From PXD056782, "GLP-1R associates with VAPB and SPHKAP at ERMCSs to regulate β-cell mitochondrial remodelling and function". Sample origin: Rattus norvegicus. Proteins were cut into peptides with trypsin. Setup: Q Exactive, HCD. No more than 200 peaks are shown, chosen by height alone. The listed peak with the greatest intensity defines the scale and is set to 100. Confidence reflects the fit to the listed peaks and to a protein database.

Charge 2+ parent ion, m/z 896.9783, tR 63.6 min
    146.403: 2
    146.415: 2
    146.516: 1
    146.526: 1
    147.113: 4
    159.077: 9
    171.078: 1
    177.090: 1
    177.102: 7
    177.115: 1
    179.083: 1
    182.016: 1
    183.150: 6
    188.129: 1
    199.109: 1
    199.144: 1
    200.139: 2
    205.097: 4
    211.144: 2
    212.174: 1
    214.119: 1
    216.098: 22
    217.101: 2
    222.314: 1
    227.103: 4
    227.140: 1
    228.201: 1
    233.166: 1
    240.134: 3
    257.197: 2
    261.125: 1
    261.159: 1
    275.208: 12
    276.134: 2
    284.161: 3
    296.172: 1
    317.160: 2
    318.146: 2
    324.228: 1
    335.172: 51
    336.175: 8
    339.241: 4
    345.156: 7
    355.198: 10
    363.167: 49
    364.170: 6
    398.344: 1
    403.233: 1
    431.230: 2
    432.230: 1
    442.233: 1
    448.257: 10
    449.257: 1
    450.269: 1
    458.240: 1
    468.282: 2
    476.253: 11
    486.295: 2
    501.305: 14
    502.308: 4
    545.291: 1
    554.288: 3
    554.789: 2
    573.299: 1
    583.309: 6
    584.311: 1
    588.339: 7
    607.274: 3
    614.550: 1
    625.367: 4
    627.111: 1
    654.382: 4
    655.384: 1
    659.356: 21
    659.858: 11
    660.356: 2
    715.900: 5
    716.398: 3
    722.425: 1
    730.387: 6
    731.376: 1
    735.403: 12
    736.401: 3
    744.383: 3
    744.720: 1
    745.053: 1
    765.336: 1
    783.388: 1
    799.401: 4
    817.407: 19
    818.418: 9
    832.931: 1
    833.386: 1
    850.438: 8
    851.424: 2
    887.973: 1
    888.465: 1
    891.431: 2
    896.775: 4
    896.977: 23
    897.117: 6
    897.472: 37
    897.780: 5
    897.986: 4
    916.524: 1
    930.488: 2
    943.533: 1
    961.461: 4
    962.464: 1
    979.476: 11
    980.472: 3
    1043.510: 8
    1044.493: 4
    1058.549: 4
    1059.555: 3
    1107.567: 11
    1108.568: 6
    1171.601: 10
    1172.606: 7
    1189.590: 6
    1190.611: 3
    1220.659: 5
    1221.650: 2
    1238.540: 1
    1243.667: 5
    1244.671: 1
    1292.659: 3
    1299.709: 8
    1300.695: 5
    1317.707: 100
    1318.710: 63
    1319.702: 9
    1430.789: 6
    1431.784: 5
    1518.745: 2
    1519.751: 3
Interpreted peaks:
m/z 147.11: y1
m/z 275.21: y2
m/z 501.31: y4
m/z 588.34: y5
m/z 735.40: y6
m/z 850.44: y7
m/z 979.48: y8
m/z 1107.57: y9
m/z 554.29: y9 2+
m/z 1220.66: y10
m/z 1317.71: y11
m/z 659.36: y11 2+
m/z 1430.79: y12
m/z 715.90: y12 2+
m/z 159.08: b2
m/z 216.10: b3
m/z 363.17: b4
m/z 476.25: b5
m/z 573.30: b6
m/z 943.53: b9
m/z 1058.55: b10
m/z 1292.66: b12
m/z 1518.75: b14
m/z 257.20: y2-H2O
m/z 961.46: y8-H2O
m/z 545.29: y9-H2O 2+
m/z 1299.71: y11-H2O
m/z 1300.70: y11-NH3
m/z 345.16: b4-H2O
m/z 458.24: b5-H2O
m/z 335.17: a4
m/z 448.26: a5
m/z 887.97: precursor-H2O 2+
m/z 896.98: precursor 2+
m/z 177.10: GF-CO internal
m/z 183.15: IP-CO internal
m/z 199.11: PE-CO internal
m/z 205.10: GF internal
m/z 211.14: IP internal
m/z 227.10: PE internal
m/z 233.17: FI-CO internal
m/z 261.16: FI internal
m/z 276.13: AGF internal
m/z 324.23: IPI internal
m/z 339.24: PIK internal
m/z 355.20: PEK internal
m/z 442.23: SPEK internal
m/z 468.28: PIKE internal
m/z 583.31: PIKED internal
m/z 217.10: b3 iso1
m/z 336.18: a4 iso1
m/z 364.17: b4 iso1
m/z 449.26: a5 iso1
m/z 502.31: y4 iso1
m/z 554.79: y9 2+ iso1
m/z 584.31: PIKED internal iso1
m/z 659.86: y11 2+ iso1
m/z 660.36: y11 2+ iso2
m/z 716.40: y12 2+ iso1
m/z 736.40: y6 iso1
m/z 897.47: precursor 2+ iso1
m/z 962.46: y8-H2O iso1
m/z 980.47: y8 iso1
m/z 1059.56: b10 iso1
m/z 1108.57: y9 iso1
m/z 1318.71: y11 iso1
m/z 1319.70: y11 iso2
m/z 1431.78: y12 iso1
m/z 1519.75: b14 iso1
Top candidate: SAGFIPIKEDFSPEKK
Chance of being right: 0.99
Molecular formula: C83H129N19O25; Matched intensity: 79%; Backbone bonds with an ion: 13 of 15; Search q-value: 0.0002; From protein: Microtubule-associated protein 1B (Map1b, P15205); Residues: 1454-1469; Taxon: Rattus norvegicus